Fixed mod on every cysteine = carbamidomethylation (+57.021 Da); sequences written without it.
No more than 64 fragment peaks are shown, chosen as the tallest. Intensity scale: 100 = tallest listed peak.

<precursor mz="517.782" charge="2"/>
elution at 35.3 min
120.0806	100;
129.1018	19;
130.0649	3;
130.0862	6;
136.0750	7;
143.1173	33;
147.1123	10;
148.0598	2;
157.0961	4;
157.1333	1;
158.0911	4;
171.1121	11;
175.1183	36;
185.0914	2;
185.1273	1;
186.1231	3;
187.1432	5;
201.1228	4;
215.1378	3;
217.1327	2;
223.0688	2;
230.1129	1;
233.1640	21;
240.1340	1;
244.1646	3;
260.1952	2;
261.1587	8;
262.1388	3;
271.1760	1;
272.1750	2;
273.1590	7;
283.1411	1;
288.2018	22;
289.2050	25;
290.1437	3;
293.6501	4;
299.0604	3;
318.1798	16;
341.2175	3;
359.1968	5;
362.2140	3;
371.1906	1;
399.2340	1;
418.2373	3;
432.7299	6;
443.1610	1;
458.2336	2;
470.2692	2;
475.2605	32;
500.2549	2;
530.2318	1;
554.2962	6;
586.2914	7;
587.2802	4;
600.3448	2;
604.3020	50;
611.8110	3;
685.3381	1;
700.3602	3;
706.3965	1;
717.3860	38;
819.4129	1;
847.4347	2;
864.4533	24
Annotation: 120.0806 [imm(F)], 143.1173 [a2], 158.0911 [y1-NH3], 171.1121 [b2], 175.1183 [y1], 186.1231 [internal-GK], 233.1640 [internal-LF-CO], 261.1587 [internal-LF], 290.1437 [y2], 293.6501 [y5-H2O++], 318.1798 [b3], 359.1968 [y6++], 418.2373 [y3], 432.7299 [y7++], 458.2336 [y4-NH3], 475.2605 [y4], 586.2914 [y5-H2O], 587.2802 [y5-NH3], 604.3020 [y5], 700.3602 [y6-NH3], 717.3860 [y6], 847.4347 [y7-NH3], 864.4533 [y7]
Matches:
1. GLFLEGKDR, 99%
Mods: none
Calculated monoisotopic mass: 1033.5556 Da
Share of listed intensity explained: 71%
Backbone bonds with an ion: 7 of 8
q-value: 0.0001
Protein: Midasin (Mdn1, A2ANY6)
Taxon: Mus musculus
Neutral mass: 1033.549 Da
Stretches of unproven order: G1-L2

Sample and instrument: The sample comes from Mus musculus. Experimental condition: material: male germ cells; fraction: fraction 2. Enzyme: trypsin. Instrument: Q Exactive HF; fragmentation: HCD.